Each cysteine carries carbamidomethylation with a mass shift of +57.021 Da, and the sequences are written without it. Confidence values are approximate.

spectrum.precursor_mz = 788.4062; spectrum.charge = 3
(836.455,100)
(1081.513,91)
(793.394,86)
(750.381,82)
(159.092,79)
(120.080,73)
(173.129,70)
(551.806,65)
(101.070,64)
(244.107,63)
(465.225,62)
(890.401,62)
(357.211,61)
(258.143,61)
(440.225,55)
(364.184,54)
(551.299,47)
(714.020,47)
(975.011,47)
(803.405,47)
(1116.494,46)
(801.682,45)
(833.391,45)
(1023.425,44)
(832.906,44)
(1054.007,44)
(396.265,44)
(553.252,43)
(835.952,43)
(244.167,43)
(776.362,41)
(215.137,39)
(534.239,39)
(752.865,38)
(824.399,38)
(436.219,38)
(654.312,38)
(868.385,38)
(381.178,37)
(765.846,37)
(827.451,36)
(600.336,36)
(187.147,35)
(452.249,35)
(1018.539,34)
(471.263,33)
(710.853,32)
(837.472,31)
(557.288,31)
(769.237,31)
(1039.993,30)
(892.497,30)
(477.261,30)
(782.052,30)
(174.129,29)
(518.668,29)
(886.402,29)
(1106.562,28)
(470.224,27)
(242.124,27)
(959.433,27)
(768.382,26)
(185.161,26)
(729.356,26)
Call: LTAASVGVQGSGWGWLGFNK[Carbamyl]ER, speculative, 30%
Identified fragments:
101.07 → imm(Q)
120.08 → imm(F)
159.09 → imm(W)
187.15 → a2+
215.14 → b2+
357.21 → b4+
600.34 → b7+
776.36 → y6-NH3+
793.39 → y6+
824.40 → y14-NH3++
827.45 → b9+
832.91 → y14++

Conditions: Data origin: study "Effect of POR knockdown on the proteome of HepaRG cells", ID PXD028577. The sample under study is from Homo sapiens. Recorded for this sample: strain: HepaRG; material: differentiated HepaRG cells. Proteolytic enzyme: trypsin. Measurements were performed with 6550 iFunnel Q-TOF LC/MS as the instrument.